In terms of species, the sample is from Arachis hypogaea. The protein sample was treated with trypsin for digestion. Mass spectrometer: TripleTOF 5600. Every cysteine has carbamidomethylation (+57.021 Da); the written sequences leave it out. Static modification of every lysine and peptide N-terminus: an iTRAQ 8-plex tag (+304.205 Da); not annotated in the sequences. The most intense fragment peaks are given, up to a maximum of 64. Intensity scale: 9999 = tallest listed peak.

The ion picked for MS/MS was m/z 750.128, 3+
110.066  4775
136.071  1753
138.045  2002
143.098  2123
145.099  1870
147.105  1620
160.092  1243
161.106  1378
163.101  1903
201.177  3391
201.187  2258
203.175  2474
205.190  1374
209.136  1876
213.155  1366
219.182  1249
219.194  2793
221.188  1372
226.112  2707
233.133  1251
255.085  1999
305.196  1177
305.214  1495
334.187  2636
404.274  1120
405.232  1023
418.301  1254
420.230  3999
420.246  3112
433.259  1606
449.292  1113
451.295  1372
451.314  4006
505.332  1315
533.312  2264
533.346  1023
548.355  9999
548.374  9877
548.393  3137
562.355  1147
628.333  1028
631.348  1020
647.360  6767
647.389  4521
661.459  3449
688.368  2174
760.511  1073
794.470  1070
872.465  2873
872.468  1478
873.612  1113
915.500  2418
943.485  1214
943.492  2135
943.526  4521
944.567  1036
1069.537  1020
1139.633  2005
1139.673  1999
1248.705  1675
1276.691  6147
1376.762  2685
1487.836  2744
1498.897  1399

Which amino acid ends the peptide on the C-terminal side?
Lysine, written K.

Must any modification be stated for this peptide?
The answer is no.

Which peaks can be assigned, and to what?
451.31 is y1 +K, 548.37 is y2 +P, 661.46 is y3 +I, 760.51 is y4 +V, 873.61 is y5 +L, 420.25 is b1 +D, 647.36 is b3 +IN, 872.47 is b5 +PQ, 943.53 is b6 +A, 1139.63 is b8 +PV, 1276.69 is b9 +H, 794.47 is b12^2 +VLV, 505.33 is a2, 1248.71 is a9, 334.19 is int(PVH), 433.26 is int(PVHV), 305.21 is intact tag

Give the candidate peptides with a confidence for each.
  DINPQAPVHVLVIPK (confidence 0.99)

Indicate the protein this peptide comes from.
HIT domain-containing protein (Ahy_B04g070775, A0A444ZIX8), residues 96 to 110 (other genes whose proteins hold it: 1).

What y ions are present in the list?
y1, y2, y3, y4 and y5.